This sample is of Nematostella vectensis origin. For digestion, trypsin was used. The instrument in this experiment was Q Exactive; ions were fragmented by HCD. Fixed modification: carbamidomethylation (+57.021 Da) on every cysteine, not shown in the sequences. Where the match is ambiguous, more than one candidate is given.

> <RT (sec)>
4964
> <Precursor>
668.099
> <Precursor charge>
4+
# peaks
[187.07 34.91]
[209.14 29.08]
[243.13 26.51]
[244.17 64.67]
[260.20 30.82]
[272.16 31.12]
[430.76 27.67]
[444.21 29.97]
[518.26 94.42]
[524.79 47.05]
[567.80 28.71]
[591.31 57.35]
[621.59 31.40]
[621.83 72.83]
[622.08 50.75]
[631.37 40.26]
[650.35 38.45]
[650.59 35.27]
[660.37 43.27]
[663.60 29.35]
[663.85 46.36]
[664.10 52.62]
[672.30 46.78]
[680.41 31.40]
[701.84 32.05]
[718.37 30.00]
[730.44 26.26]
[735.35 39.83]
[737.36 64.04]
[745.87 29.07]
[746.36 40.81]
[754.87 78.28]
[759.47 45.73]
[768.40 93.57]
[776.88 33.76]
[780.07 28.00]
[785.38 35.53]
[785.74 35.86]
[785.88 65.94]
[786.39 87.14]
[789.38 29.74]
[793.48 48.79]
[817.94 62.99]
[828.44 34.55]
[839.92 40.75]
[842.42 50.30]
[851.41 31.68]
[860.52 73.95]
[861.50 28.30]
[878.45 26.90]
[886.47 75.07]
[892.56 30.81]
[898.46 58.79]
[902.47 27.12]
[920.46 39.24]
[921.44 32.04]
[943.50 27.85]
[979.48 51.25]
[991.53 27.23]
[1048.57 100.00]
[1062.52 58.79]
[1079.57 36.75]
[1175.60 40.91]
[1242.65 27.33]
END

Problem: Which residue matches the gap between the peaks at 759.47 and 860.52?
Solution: The gap equals 101.05 and corresponds to threonine (T), which has a residue mass of 101.05.

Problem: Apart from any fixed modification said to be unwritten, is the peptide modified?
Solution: Nope.

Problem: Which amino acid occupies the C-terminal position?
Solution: K (lysine).

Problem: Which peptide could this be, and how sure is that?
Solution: ADKENNILHVTDTGIGMTKEELIK (confident)

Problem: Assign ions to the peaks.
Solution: y9 1048.57 | b9++ 518.26 | y14++ 768.40 | b14++ 754.87 | y16++ 886.47 | y7 860.52 | y22++++ M+1 621.83 | y15++ 817.94 | b8 898.46 | y16+++ 591.31 | precursor-NH3++++ M+1 664.10 | y22++++ M+2 622.08 | y9++ 524.79 | b6 672.30 | precursor-NH3++++ 663.85 | y6 759.47 | y12++ 660.37 | b14-NH3++ 746.36 | b16++ 839.92 | y5 631.37 | y23++++ 650.35 | y21+++ 785.74 | b7 785.38 | y23++++ M+1 650.59 | b2 187.07 | y22+++ 828.44 | y22++++ 621.59 | internal TGI 272.16 | y2 260.20 | b4 444.21 | precursor-H2O++++ 663.60 | b14-H2O++ 745.87 | b10++ 567.80 | y7++ 430.76 | internal EL 243.13